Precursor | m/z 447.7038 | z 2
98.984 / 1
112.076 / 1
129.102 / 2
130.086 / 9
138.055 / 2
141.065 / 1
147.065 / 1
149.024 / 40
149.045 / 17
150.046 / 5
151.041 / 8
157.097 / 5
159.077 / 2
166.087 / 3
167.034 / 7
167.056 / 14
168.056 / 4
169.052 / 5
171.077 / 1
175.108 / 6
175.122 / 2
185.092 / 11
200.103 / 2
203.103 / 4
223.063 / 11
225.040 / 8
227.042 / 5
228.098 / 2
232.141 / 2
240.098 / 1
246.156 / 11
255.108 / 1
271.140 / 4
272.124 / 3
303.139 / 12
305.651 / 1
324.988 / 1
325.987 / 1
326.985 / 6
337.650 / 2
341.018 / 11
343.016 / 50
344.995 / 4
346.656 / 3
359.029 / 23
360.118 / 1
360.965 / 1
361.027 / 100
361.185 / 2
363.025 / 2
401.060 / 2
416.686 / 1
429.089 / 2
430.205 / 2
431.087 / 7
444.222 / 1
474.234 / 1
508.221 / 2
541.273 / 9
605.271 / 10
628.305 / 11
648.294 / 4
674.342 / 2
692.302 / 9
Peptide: TTSPM(ox)DAR
Match probability: 99%
PTMs: oxidation on M5
Calculated mass: 893.3913 Da
Error: +2.0 ppm
Share of listed intensity explained: 21%
Precursor neutral mass: 893.393 Da
Peak labels: y2 = 246.156 | y3 = 361.185 | y4 = 508.221 | y5 = 605.271 | y5++ = 303.139 | y6 = 692.302 | y6++ = 346.656 | b2 = 203.103 | y4-CH4SO = 444.222 | y5-CH4SO = 541.273 | y5-CH4SO++ = 271.140 | y6-CH4SO = 628.305 | y6-H2O++ = 337.650 | b2-H2O = 185.092 | b3-H2O = 272.124 | a2 = 175.108

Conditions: Protein cleavage by trypsin. MS/MS on Orbitrap Exploris 240, fragmentation by HCD.